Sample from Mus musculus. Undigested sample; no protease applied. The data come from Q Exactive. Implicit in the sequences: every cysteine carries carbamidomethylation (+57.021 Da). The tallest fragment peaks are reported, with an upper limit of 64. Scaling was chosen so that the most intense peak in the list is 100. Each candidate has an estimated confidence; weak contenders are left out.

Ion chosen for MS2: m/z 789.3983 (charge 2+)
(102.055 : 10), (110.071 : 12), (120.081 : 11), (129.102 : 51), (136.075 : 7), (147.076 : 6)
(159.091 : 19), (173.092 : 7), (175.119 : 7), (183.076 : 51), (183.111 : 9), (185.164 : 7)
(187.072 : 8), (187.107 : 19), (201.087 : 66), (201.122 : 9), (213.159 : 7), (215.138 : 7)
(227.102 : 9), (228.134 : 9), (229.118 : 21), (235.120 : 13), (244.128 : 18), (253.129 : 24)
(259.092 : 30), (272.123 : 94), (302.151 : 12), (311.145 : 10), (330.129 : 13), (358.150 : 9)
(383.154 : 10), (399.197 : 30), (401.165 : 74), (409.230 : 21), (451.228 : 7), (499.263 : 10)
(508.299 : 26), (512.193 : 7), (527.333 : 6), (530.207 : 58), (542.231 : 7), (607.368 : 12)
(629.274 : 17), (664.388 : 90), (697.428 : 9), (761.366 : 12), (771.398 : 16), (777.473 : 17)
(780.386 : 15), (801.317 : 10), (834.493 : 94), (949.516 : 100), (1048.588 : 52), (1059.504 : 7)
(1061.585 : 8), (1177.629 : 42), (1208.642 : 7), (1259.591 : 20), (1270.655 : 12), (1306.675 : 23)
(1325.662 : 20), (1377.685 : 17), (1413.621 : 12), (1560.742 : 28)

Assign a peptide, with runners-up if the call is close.
(+42.01)-SAAEEVDGLGVVRPH - 0.99

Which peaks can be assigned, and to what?
253.129: y2+ +PH, 409.230: y3+ +R, 508.299: y4+ +V, 607.368: y5+ +V, 664.388: y6+ +G, 777.473: y7+ +L, 834.493: y8+ +G, 949.516: y9+ +D, 1048.588: y10+ +V, 1177.629: y11+ +E, 1306.675: y12+ +E, 201.087: b2+ +(+42.01)-SA, 272.123: b3+ +A, 401.165: b4+ +E, 530.207: b5+ +E, 629.274: b6+ +V, 801.317: b8+ +DG, 1325.662: b13+, 235.120: y2-H2O+, 183.076: b2-H2O+, 383.154: b4-H2O+, 512.193: b5-H2O+, 102.055: a1+, 173.092: a2+, 244.128: a3+, 780.386: prec-H2O++, 201.122: int. EV-CO, 228.134: int. GLG, 229.118: int. EV, 259.092: int. EE, 330.129: int. AEE, 110.071: Imm-H

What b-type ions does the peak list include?
b2, b3, b4, b5, b6, b8 and b13.

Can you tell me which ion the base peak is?
The ion at m/z 949.516 is y9+, corresponding to the last 9 residues (DGLGVVRPH), charge 1+.

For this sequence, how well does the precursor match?
The theoretical m/z is 789.3995, which gives an error of -1.6 ppm.

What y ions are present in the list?
y2, y3, y4, y5, y6, y7, y8, y9, y10, y11 and y12.